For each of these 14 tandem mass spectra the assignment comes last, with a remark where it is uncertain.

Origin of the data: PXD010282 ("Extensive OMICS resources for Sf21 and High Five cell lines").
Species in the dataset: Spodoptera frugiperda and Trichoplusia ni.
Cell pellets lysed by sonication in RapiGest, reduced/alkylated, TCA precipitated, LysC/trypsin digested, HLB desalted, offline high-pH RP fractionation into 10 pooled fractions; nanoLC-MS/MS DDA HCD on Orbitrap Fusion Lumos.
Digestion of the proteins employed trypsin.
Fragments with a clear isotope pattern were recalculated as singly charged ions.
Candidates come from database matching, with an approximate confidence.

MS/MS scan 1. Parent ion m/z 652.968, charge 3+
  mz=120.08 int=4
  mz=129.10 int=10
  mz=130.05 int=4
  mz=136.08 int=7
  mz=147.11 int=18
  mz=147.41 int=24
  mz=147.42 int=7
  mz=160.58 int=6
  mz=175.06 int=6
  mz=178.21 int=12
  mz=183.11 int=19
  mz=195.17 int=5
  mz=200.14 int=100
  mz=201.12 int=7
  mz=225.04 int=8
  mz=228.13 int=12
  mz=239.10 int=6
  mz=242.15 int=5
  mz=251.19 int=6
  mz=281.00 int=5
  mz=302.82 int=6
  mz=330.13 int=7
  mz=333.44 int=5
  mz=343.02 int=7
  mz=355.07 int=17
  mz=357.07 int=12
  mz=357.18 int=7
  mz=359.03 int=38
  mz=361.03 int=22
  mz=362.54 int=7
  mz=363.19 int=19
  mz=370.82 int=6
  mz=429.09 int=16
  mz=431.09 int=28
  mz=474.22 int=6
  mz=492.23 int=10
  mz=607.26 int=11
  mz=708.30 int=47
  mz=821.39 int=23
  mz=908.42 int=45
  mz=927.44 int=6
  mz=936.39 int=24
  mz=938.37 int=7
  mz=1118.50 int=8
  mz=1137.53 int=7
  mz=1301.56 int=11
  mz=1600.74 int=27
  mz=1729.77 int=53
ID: NLEEAVEELSLTDESEK plus a sodium ion in place of a proton (+21.982 Da), site not determined
Probability correct: 90%
Peak identities: [(129.10, "y1-H2O"), (147.11, "y1"), (183.11, "internal LS-H2O"), (200.14, "a2"), (201.12, "internal LS"), (228.13, "b2"), (330.13, "internal EEA"), (357.18, "b3"), (363.19, "y3"), (474.22, "y4-H2O"), (492.23, "y4"), (607.26, "y5"), (708.30, "y6"), (821.39, "y7"), (908.42, "y8"), (936.39, "b8"), (1118.50, "b10-H2O"), (1301.56, "y11"), (1600.74, "y14"), (1729.77, "y15")]

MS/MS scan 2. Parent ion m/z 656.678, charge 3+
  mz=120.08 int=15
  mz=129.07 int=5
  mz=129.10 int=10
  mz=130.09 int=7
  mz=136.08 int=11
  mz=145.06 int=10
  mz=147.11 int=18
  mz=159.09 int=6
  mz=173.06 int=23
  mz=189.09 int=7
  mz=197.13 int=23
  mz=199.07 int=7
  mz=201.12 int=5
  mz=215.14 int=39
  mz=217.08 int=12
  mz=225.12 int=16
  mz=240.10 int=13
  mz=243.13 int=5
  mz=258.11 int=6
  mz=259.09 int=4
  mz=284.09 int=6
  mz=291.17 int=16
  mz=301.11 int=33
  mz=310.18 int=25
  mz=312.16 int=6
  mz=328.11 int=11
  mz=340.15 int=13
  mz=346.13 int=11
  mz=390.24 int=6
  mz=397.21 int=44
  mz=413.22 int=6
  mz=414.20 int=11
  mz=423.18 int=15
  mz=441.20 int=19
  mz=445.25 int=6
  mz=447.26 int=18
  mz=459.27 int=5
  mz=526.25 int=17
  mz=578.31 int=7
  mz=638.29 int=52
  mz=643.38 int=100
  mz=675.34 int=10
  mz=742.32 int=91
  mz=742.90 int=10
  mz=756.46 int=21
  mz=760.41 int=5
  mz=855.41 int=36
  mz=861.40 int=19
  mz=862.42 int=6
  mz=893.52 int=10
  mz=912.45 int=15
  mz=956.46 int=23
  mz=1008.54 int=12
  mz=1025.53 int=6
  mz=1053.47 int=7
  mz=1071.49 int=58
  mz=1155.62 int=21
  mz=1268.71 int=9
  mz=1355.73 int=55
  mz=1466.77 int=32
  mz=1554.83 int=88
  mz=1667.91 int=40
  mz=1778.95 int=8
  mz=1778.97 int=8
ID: [Carbamyl]-EQLAQSLFDHIPVGVGSK
Probability correct: 90%
Peak identities: [(120.08, "immonium F"), (129.10, "y1-H2O"), (130.09, "y1-NH3"), (145.06, "a1"), (147.11, "y1"), (173.06, "b1"), (197.13, "internal PV"), (201.12, "internal SL"), (284.09, "b2-NH3"), (291.17, "y3"), (301.11, "b2"), (390.24, "y4"), (414.20, "b3"), (447.26, "y5"), (578.31, "y11 2+"), (643.38, "y7"), (756.46, "y8"), (893.52, "y9"), (1155.62, "y11"), (1268.71, "y12"), (1355.73, "y13"), (1466.77, "y14-NH3"), (1554.83, "y15"), (1667.91, "y16"), (1778.95, "y17-NH3")]

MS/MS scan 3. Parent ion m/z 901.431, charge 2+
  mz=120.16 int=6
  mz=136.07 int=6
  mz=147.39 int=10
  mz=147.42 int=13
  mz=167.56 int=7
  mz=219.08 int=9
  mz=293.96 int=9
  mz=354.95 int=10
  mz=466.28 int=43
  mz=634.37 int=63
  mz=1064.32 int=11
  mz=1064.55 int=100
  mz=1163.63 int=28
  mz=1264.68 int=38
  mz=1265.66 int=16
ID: M[Oxidation]AN[Deamidated]GFTVSNTQPAPPPR
Probability correct: 90%
Peak identities: [(219.08, "b2"), (466.28, "y4"), (634.37, "y6"), (1064.55, "y10"), (1163.63, "y11"), (1264.68, "y12")]

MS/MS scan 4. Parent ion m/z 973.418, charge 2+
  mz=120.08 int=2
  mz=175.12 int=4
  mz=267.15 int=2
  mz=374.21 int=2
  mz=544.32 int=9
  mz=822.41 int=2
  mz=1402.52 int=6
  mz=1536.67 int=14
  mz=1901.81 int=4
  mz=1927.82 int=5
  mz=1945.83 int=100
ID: FFDANYGGTEYDAVAQR, carrying a sodium ion in place of a proton (+21.982 Da) at an undetermined site
Probability correct: 40%
Peak identities: [(120.08, "immonium F"), (175.12, "y1"), (267.15, "a2"), (374.21, "y3"), (544.32, "y5"), (822.41, "y7"), (1402.52, "b12"), (1536.67, "y14"), (1945.83, "prec")]

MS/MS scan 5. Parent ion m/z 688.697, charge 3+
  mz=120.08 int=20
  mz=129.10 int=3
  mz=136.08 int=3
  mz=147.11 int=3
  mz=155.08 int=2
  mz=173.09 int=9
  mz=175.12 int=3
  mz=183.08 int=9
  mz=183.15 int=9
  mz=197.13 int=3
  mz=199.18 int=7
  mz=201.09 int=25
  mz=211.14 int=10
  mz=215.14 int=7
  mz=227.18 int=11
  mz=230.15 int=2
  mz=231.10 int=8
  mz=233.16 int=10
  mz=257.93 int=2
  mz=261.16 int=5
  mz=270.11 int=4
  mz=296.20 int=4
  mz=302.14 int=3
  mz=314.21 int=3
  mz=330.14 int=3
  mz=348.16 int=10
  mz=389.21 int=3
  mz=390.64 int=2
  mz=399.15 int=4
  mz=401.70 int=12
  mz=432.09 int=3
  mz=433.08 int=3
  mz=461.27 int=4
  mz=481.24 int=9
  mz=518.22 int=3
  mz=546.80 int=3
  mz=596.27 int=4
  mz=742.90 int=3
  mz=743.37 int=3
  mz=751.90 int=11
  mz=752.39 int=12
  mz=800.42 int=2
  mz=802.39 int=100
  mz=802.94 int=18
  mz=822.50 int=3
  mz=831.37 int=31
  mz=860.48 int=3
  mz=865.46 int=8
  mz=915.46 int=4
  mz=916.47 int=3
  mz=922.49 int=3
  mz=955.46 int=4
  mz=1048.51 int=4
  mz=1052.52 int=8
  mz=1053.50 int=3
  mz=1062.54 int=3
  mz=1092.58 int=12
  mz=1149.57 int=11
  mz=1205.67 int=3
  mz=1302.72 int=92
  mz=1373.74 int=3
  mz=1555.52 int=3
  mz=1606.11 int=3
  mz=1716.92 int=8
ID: EAFLTEAPINIIRN[Deamidated]GNYK
Probability correct: 98%
Peak identities: [(120.08, "immonium F"), (129.10, "y1-H2O"), (136.08, "immonium Y"), (147.11, "y1"), (173.09, "a2"), (183.08, "b2-H2O"), (183.15, "internal PI-CO"), (197.13, "internal LT-H2O"), (199.18, "internal II-CO"), (201.09, "b2"), (211.14, "internal PI"), (215.14, "internal LT"), (227.18, "internal II"), (231.10, "internal TE"), (233.16, "internal FL-CO"), (261.16, "internal FL"), (302.14, "internal TEA"), (330.14, "b3-H2O"), (348.16, "b3"), (481.24, "y4"), (546.80, "y9 2+"), (596.27, "y5"), (742.90, "y13-H2O 2+"), (751.90, "y13 2+"), (865.46, "y7"), (1092.58, "y9"), (1205.67, "y10"), (1302.72, "y11"), (1373.74, "y12"), (1716.92, "y15")]

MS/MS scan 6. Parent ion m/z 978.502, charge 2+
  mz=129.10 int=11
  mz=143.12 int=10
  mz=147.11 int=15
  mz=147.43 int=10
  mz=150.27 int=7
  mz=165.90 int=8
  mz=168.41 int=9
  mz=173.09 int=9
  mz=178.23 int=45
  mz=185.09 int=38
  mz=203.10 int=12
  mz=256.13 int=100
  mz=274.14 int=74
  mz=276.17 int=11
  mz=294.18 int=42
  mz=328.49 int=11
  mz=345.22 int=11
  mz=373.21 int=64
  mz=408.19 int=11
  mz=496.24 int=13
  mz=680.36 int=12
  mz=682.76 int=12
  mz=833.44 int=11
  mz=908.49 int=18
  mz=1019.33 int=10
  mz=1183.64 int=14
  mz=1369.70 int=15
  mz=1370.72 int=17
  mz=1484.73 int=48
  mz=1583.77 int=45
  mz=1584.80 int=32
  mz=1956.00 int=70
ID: TTAVVN[Deamidated]GEFKDIALSDFK
Probability correct: 90%
Peak identities: [(129.10, "y1-H2O"), (147.11, "y1"), (173.09, "internal TA"), (185.09, "b2-H2O"), (203.10, "b2"), (256.13, "b3-H2O"), (274.14, "b3"), (276.17, "y2-H2O"), (294.18, "y2"), (345.22, "a4"), (373.21, "b4"), (496.24, "y4"), (680.36, "y6"), (908.49, "y8"), (1183.64, "y10"), (1369.70, "y12"), (1484.73, "y13"), (1956.00, "prec")]

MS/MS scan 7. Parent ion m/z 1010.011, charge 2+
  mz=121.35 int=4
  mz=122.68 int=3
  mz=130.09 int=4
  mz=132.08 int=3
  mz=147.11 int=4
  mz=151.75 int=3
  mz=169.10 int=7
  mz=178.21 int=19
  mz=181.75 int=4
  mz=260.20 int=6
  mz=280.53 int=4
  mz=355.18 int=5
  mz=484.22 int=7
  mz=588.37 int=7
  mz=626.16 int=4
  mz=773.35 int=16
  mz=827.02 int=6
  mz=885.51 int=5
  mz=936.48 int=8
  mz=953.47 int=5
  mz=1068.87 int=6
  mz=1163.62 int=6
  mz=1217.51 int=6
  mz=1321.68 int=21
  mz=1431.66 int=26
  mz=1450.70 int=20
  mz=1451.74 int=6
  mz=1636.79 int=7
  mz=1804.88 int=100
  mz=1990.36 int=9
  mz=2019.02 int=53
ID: LTPAWEGTNLPNDTLNLK and a sodium ion in place of a proton (+21.982 Da), position not fixed by the fragments
Probability correct: 90%
Peak identities: [(130.09, "y1-NH3"), (147.11, "y1"), (169.10, "internal PA"), (260.20, "y2"), (355.18, "internal PAW"), (484.22, "internal PAWE"), (588.37, "y5"), (936.48, "y8"), (953.47, "y17 2+"), (1163.62, "y10"), (1321.68, "y12"), (1431.66, "b13"), (1450.70, "y13"), (1636.79, "y14"), (1804.88, "y16"), (2019.02, "prec")]

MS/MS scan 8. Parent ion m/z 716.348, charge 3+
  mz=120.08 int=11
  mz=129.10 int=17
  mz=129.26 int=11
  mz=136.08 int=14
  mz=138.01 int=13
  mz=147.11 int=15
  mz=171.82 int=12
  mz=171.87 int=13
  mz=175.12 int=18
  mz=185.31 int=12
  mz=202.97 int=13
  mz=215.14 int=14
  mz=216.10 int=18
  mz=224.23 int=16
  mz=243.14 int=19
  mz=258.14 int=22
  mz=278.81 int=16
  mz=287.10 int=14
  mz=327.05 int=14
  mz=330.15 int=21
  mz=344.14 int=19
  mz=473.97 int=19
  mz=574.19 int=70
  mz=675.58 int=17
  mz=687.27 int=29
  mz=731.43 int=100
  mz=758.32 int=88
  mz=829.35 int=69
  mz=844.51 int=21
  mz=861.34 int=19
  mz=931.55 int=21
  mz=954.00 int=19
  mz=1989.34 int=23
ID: HSSM[Oxidation]DLAAN[Deamidated]GNTSITQLLEK
Probability correct: 65%
Competing matches: HSSM[Oxidation]DLAANGN[Deamidated]TSITQLLEK (20%)
Peak identities for the leading candidate: [(129.10, "y1-H2O"), (147.11, "y1"), (215.14, "internal IT"), (216.10, "internal NT"), (243.14, "internal LE"), (258.14, "y2-H2O"), (344.14, "b6 2+"), (574.19, "b5"), (687.27, "b6"), (731.43, "y6"), (758.32, "b7"), (829.35, "b8"), (844.51, "y7"), (931.55, "y8")]

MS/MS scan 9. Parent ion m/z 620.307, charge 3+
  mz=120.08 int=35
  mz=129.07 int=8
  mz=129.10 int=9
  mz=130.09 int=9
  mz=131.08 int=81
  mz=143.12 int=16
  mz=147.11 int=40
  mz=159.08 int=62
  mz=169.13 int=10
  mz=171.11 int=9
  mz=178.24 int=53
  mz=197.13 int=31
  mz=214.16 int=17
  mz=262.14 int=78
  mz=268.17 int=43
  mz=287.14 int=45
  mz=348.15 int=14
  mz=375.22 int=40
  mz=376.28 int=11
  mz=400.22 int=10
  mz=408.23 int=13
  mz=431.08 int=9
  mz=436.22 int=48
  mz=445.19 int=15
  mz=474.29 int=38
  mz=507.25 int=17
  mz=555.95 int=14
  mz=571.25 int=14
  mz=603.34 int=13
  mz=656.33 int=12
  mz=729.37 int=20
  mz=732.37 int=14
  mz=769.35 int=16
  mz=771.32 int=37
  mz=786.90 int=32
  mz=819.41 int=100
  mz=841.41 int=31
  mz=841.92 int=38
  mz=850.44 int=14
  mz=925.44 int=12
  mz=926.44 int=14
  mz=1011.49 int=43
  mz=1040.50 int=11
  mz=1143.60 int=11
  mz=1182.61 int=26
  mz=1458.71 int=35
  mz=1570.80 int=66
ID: SAQIFEAVGLSEEVIDK plus an aluminium ion in place of three protons (+23.958 Da), site not determined
Probability correct: 90%
Peak identities: [(120.08, "immonium F"), (129.10, "y1-H2O"), (130.09, "y1-NH3"), (131.08, "a2"), (143.12, "internal AV-CO"), (147.11, "y1"), (159.08, "b2"), (171.11, "internal AV"), (262.14, "y2"), (287.14, "b3"), (375.22, "y3"), (400.22, "b4"), (445.19, "internal SEEV"), (474.29, "y4"), (603.34, "y5"), (732.37, "y6"), (771.32, "b7"), (786.90, "y14 2+"), (819.41, "y7"), (841.92, "y15-H2O 2+"), (1040.50, "b10")]

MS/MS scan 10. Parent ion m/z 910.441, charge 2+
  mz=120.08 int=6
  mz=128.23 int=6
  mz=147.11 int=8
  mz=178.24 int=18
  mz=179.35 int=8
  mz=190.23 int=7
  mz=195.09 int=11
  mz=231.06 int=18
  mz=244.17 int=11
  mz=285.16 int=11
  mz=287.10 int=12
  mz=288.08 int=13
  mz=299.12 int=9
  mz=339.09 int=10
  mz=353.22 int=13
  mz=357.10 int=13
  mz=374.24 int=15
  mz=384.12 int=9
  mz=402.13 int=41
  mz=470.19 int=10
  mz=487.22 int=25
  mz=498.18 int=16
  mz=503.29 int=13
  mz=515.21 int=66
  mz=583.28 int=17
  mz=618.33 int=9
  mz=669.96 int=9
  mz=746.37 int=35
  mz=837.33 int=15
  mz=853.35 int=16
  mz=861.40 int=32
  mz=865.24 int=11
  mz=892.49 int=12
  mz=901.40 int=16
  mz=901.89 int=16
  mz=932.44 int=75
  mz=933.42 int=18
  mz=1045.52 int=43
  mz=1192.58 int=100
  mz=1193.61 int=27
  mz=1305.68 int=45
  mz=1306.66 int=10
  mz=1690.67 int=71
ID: DDGNLIFIAN[Deamidated]QDENIK
Probability correct: 98%
Peak identities: [(120.08, "immonium F"), (147.11, "y1"), (231.06, "b2"), (285.16, "internal GNL"), (287.10, "internal DGN"), (288.08, "b3"), (374.24, "y3"), (384.12, "b4-H2O"), (402.13, "b4"), (498.18, "b5-NH3"), (503.29, "y4"), (515.21, "b5"), (746.37, "y6"), (861.40, "y7"), (932.44, "y8"), (1045.52, "y9"), (1192.58, "y10"), (1305.68, "y11")]

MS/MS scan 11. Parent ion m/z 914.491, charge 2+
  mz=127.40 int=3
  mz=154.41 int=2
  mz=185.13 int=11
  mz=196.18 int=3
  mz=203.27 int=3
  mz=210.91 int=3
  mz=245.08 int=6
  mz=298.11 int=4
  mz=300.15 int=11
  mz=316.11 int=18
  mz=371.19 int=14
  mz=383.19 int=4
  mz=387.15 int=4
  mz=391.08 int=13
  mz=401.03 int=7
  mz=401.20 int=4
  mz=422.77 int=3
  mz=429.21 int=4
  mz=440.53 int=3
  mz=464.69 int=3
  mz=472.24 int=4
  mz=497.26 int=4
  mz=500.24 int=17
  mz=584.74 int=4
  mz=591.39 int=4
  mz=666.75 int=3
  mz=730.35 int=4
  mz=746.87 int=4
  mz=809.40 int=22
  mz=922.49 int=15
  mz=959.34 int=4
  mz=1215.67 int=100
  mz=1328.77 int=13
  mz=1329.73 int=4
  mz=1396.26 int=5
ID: EN[Deamidated]ALALPEDSPVLAIFK
Probability correct: 85%
Peak identities: [(185.13, "internal AL"), (245.08, "b2"), (298.11, "b3-H2O"), (300.15, "internal N[Deamidated]AL"), (316.11, "b3"), (371.19, "internal N[Deamidated]ALA"), (472.24, "a5"), (500.24, "b5"), (591.39, "y5"), (1215.67, "y11"), (1328.77, "y12")]

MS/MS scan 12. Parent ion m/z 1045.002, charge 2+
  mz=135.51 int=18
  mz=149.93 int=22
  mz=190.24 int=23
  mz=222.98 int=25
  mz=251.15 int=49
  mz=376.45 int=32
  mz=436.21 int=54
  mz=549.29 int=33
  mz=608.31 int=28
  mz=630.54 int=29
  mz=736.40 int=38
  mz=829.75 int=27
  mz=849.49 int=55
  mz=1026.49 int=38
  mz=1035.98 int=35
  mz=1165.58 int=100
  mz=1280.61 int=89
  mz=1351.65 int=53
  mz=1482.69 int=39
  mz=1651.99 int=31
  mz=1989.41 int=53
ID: LHENLMAN[Deamidated]NSDLPSYITR
Probability correct: 60%
Competing matches: LHENLMAN[Deamidated]NSDLPSYLTR (30%)
Peak identities for the leading candidate: [(251.15, "b2"), (736.40, "y6"), (849.49, "y7"), (1165.58, "y10"), (1280.61, "y11"), (1351.65, "y12"), (1482.69, "y13")]

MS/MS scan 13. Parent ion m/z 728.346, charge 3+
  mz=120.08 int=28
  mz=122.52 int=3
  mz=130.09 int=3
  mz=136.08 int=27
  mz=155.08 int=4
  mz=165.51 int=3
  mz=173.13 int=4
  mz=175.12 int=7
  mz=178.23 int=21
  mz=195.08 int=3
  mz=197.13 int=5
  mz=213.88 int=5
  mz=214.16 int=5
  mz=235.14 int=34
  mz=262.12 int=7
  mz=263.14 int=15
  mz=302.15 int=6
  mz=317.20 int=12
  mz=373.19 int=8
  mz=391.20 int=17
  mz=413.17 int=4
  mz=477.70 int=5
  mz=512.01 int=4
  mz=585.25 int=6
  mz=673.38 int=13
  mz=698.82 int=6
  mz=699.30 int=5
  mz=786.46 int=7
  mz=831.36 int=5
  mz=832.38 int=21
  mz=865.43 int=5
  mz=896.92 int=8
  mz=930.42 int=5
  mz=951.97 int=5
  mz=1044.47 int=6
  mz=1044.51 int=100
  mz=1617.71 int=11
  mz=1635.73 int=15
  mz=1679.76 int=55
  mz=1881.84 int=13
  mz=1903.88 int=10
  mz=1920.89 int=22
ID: YVQLPADEVDTQLLQDAAR, carrying a calcium ion in place of two protons (+37.947 Da) at an undetermined site
Probability correct: 40%
Peak identities: [(136.08, "immonium Y"), (175.12, "y1"), (235.14, "a2"), (263.14, "b2"), (317.20, "y3"), (373.19, "b3-H2O"), (391.20, "b3"), (698.82, "y12 2+"), (786.46, "y7"), (831.36, "y15-H2O 2+"), (896.92, "y16 2+"), (1679.76, "y15"), (1903.88, "y17-NH3"), (1920.89, "y17")]

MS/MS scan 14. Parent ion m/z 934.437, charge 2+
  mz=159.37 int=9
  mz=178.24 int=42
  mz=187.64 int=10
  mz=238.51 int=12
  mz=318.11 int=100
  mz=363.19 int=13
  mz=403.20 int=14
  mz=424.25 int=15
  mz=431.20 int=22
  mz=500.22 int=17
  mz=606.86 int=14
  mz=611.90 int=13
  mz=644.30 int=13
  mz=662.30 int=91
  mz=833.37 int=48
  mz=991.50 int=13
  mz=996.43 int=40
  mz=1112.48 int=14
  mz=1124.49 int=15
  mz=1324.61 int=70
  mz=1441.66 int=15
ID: AMDLLSIQYGNPSN[Deamidated]SEK
Probability correct: 95%
Peak identities: [(318.11, "b3"), (363.19, "y3"), (403.20, "a4"), (431.20, "b4"), (662.30, "y6"), (833.37, "y8"), (996.43, "y9"), (1124.49, "y10"), (1324.61, "y12")]